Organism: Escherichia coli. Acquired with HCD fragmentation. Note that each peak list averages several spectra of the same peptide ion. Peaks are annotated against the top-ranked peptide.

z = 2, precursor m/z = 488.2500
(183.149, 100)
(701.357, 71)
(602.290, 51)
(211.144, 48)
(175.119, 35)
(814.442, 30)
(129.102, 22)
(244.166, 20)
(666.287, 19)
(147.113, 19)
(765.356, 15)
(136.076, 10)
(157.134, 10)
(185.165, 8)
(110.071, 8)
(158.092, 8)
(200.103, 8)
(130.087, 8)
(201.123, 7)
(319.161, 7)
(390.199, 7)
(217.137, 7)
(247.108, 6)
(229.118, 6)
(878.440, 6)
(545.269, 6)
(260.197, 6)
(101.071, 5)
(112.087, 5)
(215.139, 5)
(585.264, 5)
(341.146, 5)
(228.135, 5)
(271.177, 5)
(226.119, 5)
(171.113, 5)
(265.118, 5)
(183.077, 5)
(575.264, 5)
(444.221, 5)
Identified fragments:
- y1, 175.119
- y6, 666.287
- y7, 765.356
- y8, 878.440
- b2, 211.144
- y1-NH3, 158.092
- y4-CH4SO, 444.221
- y5-CH4SO, 545.269
- y6-CH4SO, 602.290
- y7-CH4SO, 701.357
- y8-CH4SO, 814.442
- a2, 183.149
- imm(R-NH3), 112.087
Interpretation: PLVGTGM(ox)ER (0.99)
Formula: C40H70N12O14S; Calculated monoisotopic mass: 974.4855 Da; Intensity explained: 65%; Backbone bonds with an ion: 4 of 8; Protein match: DNA-directed RNA polymerase subunit beta (rpoB, P0A8V2); Protein positions: 698-706; Organism: Escherichia coli; Residues the ladder does not order: G4-E8